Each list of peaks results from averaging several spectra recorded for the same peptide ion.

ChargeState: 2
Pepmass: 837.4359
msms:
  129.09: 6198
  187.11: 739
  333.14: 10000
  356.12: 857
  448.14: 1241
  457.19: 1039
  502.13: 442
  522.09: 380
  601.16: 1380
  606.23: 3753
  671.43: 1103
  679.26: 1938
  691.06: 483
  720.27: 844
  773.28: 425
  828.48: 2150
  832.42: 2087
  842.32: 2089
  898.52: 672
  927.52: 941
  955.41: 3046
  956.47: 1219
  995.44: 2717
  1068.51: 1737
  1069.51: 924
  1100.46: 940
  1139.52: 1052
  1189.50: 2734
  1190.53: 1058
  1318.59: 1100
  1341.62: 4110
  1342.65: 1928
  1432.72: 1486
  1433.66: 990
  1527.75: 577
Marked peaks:
333.14: y2
448.14: y3
606.23: y5
832.42: y7
995.44: y8
1189.50: y10
1318.59: y11
1432.72: y12
356.12: b3
679.26: b6
842.32: b7
955.41: b8
1068.51: b9
1139.52: b10
1341.62: b12
671.43: b12++
1527.75: b13
129.09: y1-H2O
457.19: a4
927.52: a8
828.48: precursor-H2O++
956.47: b8 iso1
1069.51: b9 iso1
1190.53: y10 iso1
1342.65: b12 iso1
1433.66: y12 iso1
Best candidate: LKNEGHYIIASDWK (0.98)
Modifications: none
Chemical formula: C77H116N20O22
Calculated monoisotopic mass: 1672.8573 Da
Share of listed intensity explained: 90%

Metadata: Origin (species): Zea mays. Peptide fragmentation: HCD. Fragment m/z values are accurate only to about 0.5.